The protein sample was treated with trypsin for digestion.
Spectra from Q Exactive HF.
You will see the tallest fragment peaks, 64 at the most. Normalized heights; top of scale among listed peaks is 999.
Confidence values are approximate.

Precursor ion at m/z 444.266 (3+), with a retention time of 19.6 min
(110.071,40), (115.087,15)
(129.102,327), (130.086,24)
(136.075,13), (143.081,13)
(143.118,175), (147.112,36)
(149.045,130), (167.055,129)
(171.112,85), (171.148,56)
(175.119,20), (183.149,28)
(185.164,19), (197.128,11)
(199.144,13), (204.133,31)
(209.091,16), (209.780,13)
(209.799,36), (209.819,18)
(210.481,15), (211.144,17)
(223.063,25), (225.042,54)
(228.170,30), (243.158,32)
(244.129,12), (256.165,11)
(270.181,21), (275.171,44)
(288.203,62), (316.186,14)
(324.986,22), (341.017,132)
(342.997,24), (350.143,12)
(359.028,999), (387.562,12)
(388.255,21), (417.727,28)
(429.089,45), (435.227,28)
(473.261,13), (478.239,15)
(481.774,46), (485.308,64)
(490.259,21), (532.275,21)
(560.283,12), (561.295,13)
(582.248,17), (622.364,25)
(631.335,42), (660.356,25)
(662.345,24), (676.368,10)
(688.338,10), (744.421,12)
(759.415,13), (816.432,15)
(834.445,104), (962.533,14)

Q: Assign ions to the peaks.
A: y1 +K = 147.11; y2 +G = 204.13; y3 +A = 275.17; y4 +L = 388.26; y5 +P = 485.31; y5 2+ = 243.16; y6 +H = 622.36; y8 +PD = 834.45; y8 2+ = 417.73; y9 +K = 962.53; y9 2+ = 481.77; y11 3+ +VV = 387.56; b2 +AV = 171.11; b3 +V = 270.18; y1-H2O = 129.10; y1-NH3 = 130.09; y8-H2O = 816.43; y9-NH3 2+ = 473.26; a2 = 143.12; internal PDH = 350.14; internal KPDH = 478.24; internal PDHPL = 560.28; imm H = 110.07

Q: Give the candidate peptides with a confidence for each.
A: AVVVKPDHPLAGK 99%